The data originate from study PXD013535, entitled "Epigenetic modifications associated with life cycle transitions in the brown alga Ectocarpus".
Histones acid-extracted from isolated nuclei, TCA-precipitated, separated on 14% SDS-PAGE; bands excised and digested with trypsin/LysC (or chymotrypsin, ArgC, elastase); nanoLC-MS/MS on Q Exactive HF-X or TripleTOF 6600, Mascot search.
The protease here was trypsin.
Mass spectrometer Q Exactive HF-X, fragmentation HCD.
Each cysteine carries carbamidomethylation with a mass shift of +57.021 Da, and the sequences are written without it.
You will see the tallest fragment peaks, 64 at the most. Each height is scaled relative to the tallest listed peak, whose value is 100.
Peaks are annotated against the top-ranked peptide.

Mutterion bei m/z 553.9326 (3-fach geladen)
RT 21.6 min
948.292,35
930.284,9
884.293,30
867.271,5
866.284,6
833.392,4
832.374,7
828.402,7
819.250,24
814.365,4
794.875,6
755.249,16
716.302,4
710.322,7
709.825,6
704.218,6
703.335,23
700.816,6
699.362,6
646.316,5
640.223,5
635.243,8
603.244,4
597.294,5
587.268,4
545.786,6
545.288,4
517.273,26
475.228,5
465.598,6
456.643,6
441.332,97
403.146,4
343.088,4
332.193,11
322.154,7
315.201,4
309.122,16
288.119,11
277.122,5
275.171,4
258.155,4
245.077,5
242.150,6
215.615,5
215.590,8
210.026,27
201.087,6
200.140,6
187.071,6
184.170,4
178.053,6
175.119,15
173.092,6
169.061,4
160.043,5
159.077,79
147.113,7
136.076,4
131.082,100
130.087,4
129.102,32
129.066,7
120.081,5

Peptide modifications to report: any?
No modification to report.

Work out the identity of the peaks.
147.11 y1 +K, 275.17 y3 +GA, 332.19 y4 +G, 517.27 y6 +GQ, 646.32 y7 +E, 703.34 y8 +G, 832.37 y9 +E, 709.83 y14++, 794.88 y16++ +GL, 129.07 b2 +AG, 242.15 b3 +L, 699.36 b7, 828.40 b8 +E, 129.10 y1-H2O, 130.09 y1-NH3, 200.14 y2-H2O, 814.37 y9-H2O, 700.82 y14-H2O++, 710.32 y14++ isotope

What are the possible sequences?
AGLAKEEEEGEGQGGAK - confident

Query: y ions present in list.
y1, y3, y4, y6, y7, y8, y9, y14 and y16.